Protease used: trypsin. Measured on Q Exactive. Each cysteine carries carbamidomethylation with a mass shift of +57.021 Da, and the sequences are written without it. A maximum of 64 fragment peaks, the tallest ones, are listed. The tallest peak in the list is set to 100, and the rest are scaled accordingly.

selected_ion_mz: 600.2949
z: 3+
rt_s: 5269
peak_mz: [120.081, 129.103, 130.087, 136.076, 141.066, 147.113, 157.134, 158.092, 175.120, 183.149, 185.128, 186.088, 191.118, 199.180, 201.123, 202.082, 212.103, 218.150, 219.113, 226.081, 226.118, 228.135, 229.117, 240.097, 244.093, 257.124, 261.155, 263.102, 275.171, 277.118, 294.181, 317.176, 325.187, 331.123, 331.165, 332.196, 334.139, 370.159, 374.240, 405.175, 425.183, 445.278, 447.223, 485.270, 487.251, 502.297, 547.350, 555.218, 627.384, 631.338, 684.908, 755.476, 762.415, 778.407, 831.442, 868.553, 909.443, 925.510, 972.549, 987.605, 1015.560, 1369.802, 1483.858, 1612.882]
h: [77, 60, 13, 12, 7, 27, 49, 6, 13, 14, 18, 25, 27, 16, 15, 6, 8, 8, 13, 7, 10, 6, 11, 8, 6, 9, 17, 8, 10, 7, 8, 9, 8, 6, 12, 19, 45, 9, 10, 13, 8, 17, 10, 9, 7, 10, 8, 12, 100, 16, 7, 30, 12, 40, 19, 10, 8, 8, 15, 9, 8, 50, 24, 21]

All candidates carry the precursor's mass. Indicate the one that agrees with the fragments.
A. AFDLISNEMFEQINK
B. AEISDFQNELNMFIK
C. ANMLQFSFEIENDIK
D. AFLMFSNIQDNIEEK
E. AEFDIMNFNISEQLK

Best fit: A
Match counts for b and y ions: 10 for A, 1 for B, 2 for C, 3 for D and 2 for E.

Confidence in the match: almost certain, 99%
Explained peaks:
147.113 → y1 +K
261.155 → y2 +N
374.240 → y3 +I
502.297 → y4 +Q
631.338 → y5 +E
778.407 → y6 +F
909.443 → y7 +M
219.113 → b2 +AF
334.139 → b3 +D
447.223 → b4 +L
129.103 → y1-H2O
130.087 → y1-NH3
485.270 → y4-NH3
191.118 → a2
331.123 → internal SNE
405.175 → internal FEQ
120.081 → imm F